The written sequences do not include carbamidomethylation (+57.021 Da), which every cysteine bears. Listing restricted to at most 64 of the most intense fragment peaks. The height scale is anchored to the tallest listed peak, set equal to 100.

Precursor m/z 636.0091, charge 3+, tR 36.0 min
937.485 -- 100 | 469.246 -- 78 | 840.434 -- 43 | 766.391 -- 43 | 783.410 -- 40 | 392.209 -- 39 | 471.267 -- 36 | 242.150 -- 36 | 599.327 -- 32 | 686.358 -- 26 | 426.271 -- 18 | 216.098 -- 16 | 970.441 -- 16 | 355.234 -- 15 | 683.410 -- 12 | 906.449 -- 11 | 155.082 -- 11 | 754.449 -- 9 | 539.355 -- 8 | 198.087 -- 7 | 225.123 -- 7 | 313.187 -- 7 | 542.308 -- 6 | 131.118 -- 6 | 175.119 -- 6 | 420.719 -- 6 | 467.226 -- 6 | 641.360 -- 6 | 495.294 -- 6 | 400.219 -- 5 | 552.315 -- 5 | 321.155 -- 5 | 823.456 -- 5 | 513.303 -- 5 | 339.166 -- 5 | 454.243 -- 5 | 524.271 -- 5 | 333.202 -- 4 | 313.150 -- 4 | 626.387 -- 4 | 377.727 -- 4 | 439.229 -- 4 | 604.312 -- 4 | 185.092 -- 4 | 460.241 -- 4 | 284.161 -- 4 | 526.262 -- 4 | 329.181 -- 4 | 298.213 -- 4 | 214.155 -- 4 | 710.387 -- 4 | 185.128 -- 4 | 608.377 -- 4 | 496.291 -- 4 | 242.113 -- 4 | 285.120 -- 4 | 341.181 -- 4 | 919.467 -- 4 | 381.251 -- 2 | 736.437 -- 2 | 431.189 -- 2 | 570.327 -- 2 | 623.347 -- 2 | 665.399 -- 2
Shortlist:
1. IQLALSGASQPGPSGAPAQR [secure]
Theoretical neutral mass: 1905.0068 Da
Taxon: Homo sapiens
What each peak is: int. PG at 155.08 | y1 at 175.12 | int. PS at 185.09 | int. LA at 185.13 | int. SQ-H2O at 198.09 | a2 at 214.16 | int. SQ at 216.10 | b2-NH3 at 225.12 | int. GPS at 242.11 | b2 at 242.15 | int. LAL at 298.21 | int. SQP at 313.15 | int. QLA at 313.19 | int. ALSG at 329.18 | int. PGPS at 339.17 | b3 at 355.23 | y8^2 at 392.21 | y9^2 at 420.72 | b4 at 426.27 | y4-NH3 at 454.24 | y10-H2O^2 at 460.24 | int. PGPSGA at 467.23 | y10^2 at 469.25 | y4 at 471.27 | y11-H2O^2 at 524.27 | b5 at 539.36 | y5 at 542.31 | y6 at 599.33 | b6-H2O at 608.38 | b6 at 626.39 | b7-H2O at 665.40 | b7 at 683.41 | y7 at 686.36 | b8-H2O at 736.44 | b8 at 754.45 | y8-NH3 at 766.39 | y8 at 783.41 | y9 at 840.43 | y10-H2O at 919.47 | y10 at 937.49

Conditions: Sample origin: Homo sapiens. Fragmentation = HCD.